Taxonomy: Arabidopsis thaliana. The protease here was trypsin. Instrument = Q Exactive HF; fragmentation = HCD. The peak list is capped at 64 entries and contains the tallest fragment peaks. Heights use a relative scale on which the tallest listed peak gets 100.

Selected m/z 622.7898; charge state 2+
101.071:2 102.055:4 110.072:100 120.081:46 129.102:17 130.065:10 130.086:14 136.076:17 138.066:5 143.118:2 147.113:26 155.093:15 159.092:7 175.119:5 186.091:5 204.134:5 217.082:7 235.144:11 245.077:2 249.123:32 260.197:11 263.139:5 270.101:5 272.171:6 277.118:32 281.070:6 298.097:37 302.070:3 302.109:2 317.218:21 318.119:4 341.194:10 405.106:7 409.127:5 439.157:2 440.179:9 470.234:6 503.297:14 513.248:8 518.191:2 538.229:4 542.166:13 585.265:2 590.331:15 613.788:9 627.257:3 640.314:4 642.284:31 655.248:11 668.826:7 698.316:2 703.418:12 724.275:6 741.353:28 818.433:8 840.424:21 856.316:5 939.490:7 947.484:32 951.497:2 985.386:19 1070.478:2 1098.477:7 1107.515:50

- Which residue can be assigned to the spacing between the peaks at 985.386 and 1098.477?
  The residue mass of leucine or isoleucine (L/I) is 113.084, which matches the gap of 113.091.

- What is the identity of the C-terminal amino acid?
  That is lysine (K).

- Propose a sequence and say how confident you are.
  1) HC(+57.02)EDISWGLK 99%

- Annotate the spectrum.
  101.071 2 ?
102.055 4 Imm-E
110.072 100 Imm-H
120.081 46 ?
129.102 17 y1-H2O
130.065 10 ?
130.086 14 y1-NH3
136.076 17 ?
138.066 5 ?
143.118 2 ?
147.113 26 y1
155.093 15 ?
159.092 7 Imm-W
175.119 5 ?
186.091 5 ?
204.134 5 ?
217.082 7 int ED-CO
235.144 11 ?
245.077 2 int ED
249.123 32 ?
260.197 11 y2
263.139 5 ?
270.101 5 a2
272.171 6 ?
277.118 32 ?
281.070 6 ?
298.097 37 b2
302.070 3 ?
302.109 2 ?
317.218 21 y3
318.119 4 ?
341.194 10 ?
405.106 7 int C(+57.02)ED
409.127 5 b3-H2O
439.157 2 ?
440.179 9 ?
470.234 6 ?
503.297 14 y4
513.248 8 ?
518.191 2 int C(+57.02)EDI
538.229 4 ?
542.166 13 b4
585.265 2 ?
590.331 15 y5
613.788 9 parent-H2O^2+
627.257 3 a5
640.314 4 ?
642.284 31 ?
655.248 11 b5
668.826 7 ?
698.316 2 ?
703.418 12 y6
724.275 6 b6-H2O
741.353 28 ?
818.433 8 y7
840.424 21 ?
856.316 5 ?
939.490 7 ?
947.484 32 y8
951.497 2 ?
985.386 19 b8
1070.478 2 a9
1098.477 7 b9
1107.515 50 y9
Looks chimeric with: FEYVNGSQVVVGDEHGK (3+, m/z 621.96): y2 204.134, b2 277.118, y3 341.194, b3 440.179, y4 470.234, y5 585.265, y6 642.284, y7 741.353, y8 840.424, y9 939.490